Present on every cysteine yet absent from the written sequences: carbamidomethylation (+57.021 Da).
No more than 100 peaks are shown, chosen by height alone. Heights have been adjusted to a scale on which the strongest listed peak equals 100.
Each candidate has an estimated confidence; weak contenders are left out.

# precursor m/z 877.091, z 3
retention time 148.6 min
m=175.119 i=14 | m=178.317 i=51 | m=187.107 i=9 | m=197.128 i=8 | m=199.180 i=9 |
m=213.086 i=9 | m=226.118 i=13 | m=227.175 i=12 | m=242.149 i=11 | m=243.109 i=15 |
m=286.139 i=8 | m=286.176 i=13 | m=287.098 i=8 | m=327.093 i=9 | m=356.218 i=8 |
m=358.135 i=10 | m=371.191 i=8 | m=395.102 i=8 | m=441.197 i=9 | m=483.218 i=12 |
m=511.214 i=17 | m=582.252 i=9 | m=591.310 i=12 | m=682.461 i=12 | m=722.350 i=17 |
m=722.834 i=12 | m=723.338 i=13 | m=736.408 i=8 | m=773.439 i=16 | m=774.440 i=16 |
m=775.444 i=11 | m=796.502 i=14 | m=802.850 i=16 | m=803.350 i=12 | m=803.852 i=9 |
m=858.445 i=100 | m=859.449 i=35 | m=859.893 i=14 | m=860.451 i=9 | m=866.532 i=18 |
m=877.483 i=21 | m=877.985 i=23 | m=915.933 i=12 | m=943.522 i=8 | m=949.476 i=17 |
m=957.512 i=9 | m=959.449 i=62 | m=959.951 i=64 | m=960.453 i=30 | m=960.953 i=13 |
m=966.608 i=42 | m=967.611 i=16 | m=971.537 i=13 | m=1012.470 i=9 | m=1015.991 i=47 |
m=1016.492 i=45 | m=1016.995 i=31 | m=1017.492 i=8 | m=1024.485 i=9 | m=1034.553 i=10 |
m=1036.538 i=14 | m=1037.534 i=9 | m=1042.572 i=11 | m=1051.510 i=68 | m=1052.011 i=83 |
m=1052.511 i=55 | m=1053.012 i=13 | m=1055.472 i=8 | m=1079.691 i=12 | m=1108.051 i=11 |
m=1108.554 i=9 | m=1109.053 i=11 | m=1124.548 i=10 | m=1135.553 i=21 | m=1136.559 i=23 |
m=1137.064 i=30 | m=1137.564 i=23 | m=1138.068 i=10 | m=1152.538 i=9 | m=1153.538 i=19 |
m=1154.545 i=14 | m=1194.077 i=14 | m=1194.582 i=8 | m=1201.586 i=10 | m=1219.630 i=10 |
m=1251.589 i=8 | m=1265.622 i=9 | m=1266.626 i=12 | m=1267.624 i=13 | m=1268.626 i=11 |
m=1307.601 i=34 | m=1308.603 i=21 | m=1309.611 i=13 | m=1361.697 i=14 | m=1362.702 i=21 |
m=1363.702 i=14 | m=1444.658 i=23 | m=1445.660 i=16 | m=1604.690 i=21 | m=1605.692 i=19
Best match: AGNDGLAISLICHGDWNLMSSIER
Confidence in the match: 0.99
Theoretical neutral mass: 2628.2425 Da; Bonds covered: 15 of 23; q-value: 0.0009
Interpreted peaks: 175.12 is y1 +R, 591.31 is y5, 722.35 is y6 +M, 949.48 is y8 +NL, 1135.55 is y9 +W, 1307.60 is y11 +GD, 1444.66 is y12 +H, 722.83 is y12^2, 1604.69 is y13 +C, 802.85 is y13^2, 915.93 is y15^2 +LI, 959.45 is y16^2 +S, 1015.99 is y17^2 +I, 1051.51 is y18^2 +A, 1108.05 is y19^2 +L, 1136.56 is y20^2 +G, 1194.08 is y21^2 +D, 243.11 is b3 +AGN, 358.14 is b4 +D, 511.21 is b6-NH3, 582.25 is b7-NH3, 242.15 is internal GLA, 286.14 is internal DGL, 287.10 is internal GND, 723.34 is y12^2 isotope, 803.35 is y13^2 isotope, 803.85 is y13^2 2nd isotope, 959.95 is y16^2 isotope, 960.45 is y16^2 2nd isotope, 960.95 is y16^2 3rd isotope, 1016.49 is y17^2 isotope, 1017.00 is y17^2 2nd isotope, 1017.49 is y17^2 3rd isotope, 1052.01 is y18^2 isotope, 1052.51 is y18^2 2nd isotope, 1053.01 is y18^2 3rd isotope, 1108.55 is y19^2 isotope, 1109.05 is y19^2 2nd isotope, 1137.06 is y20^2 isotope, 1137.56 is y20^2 2nd isotope, 1138.07 is y20^2 3rd isotope, 1194.58 is y21^2 isotope, 1308.60 is y11 isotope, 1309.61 is y11 2nd isotope, 1445.66 is y12 isotope, 1605.69 is y13 isotope

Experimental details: Conditions of this sample: organism: Homo sapiens; method: Orbitrap Fusion Lumos, trypsin digest, EThcD. Enzymatic digestion was performed using trypsin. Note that fragmentation was by HCD.